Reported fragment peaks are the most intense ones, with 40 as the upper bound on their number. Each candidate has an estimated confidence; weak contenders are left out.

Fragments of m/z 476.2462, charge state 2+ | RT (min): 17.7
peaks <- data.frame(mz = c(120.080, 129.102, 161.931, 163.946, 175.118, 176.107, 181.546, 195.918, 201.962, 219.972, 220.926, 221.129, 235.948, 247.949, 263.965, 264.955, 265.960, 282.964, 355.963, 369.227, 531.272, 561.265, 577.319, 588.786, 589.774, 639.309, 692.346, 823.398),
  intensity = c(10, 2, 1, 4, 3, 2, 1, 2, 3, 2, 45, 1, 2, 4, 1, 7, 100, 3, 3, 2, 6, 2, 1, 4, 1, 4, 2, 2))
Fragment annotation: y1 +R 175.12, y3 +PP 369.23, y5 +AH 577.32, y6 +D 692.35
Proposed peptides:
* KMDAHPPR 90%
Modifications: none; Precursor mass error: +2.3 ppm; Bonds covered: 4 of 7; Order taken from the database: K1-M2, A4-H5

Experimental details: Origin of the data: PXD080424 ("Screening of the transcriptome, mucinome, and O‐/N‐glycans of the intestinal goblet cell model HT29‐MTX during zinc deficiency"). The sample comes from Homo sapiens. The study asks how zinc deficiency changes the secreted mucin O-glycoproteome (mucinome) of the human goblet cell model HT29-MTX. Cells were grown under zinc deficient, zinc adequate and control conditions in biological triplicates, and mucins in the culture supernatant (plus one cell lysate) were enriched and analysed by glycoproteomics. Proteolytic enzyme: trypsin. MS/MS on Orbitrap Eclipse, fragmentation by HCD.